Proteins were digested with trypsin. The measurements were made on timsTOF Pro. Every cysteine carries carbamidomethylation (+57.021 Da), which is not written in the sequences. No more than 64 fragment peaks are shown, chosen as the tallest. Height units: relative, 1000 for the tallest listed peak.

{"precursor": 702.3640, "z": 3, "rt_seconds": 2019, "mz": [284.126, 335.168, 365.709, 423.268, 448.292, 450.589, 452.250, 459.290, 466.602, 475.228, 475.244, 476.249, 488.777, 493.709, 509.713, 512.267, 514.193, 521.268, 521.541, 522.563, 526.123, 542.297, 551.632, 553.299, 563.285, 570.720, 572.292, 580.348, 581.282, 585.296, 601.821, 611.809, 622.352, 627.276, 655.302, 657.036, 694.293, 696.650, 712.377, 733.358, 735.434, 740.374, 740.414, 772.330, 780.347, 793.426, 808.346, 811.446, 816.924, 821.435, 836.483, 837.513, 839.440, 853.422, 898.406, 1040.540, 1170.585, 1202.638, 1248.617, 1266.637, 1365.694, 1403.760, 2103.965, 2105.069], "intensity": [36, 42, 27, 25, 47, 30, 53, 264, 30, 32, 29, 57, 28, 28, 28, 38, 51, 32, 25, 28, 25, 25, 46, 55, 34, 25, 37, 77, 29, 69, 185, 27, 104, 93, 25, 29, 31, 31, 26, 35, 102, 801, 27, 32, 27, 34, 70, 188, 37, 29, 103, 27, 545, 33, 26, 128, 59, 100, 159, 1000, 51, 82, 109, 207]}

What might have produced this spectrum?
KVCSPPAVPEGM[Oxidation]TLYPSKK - 0.99

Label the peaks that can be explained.
459.290 is y(4), 622.352 is y(5), 735.434 is y(6), 836.483 is y(7), 1040.540 is y(9), 585.296 is y(10)^2, 1266.637 is y(11), 1365.694 is y(12), 475.228 is b(4), 572.292 is b(5), 335.168 is b(6)^2, 740.374 is b(7), 839.440 is b(8), 512.267 is y(9)-17^2, 553.299 is y(10)-64^2, 1202.638 is y(11)-64, 1248.617 is y(11)-18, 821.435 is b(8)-18, 733.358 is b(14)-18^2, 712.377 is a(7), 811.446 is a(8), 2105.069 is prec, 476.249 is internal YPSK

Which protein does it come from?
Complement component 6, duplicate 1 (A0A8C7V9J2, Oncorhynchus mykiss), residues 793 to 811 (other genes whose proteins hold it: 9).

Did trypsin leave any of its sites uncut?
2: after K1 and K18.